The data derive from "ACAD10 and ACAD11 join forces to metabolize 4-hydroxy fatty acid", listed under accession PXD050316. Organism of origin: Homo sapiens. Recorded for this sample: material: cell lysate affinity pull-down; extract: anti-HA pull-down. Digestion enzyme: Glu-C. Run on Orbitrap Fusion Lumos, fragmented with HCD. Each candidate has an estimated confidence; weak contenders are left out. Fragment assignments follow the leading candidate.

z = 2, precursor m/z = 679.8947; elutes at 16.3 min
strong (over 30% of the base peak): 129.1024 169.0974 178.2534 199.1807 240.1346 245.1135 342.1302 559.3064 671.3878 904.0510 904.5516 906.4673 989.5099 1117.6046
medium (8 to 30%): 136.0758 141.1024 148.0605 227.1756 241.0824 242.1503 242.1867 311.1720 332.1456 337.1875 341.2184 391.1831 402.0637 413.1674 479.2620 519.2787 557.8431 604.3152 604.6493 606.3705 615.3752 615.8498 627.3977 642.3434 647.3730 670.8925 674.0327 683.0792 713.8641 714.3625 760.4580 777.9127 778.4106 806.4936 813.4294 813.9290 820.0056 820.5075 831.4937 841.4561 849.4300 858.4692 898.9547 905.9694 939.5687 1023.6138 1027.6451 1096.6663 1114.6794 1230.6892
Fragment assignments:
- y1+, 148.0605
- y2+, 245.1135
- y3+, 332.1456
- y7+, 858.4692
- y8+, 989.5099
- y9+, 1117.6046
- y9++, 559.3064
- y10+, 1230.6892
- y10++, 615.8498
- b2+, 242.1867
- b8+, 1027.6451
- b9+, 1114.6794
- b9++, 557.8431
- b10++, 606.3705
- b9-H2O+, 1096.6663
- parent-H2O++, 670.8925
- parent-NH3++, 671.3878
Best candidate: KLKMLRKESPE
Confidence: very high, 99%
Mass error: -0.2 ppm | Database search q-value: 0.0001 | Organism: Homo sapiens | Precursor neutral mass: 1357.775 Da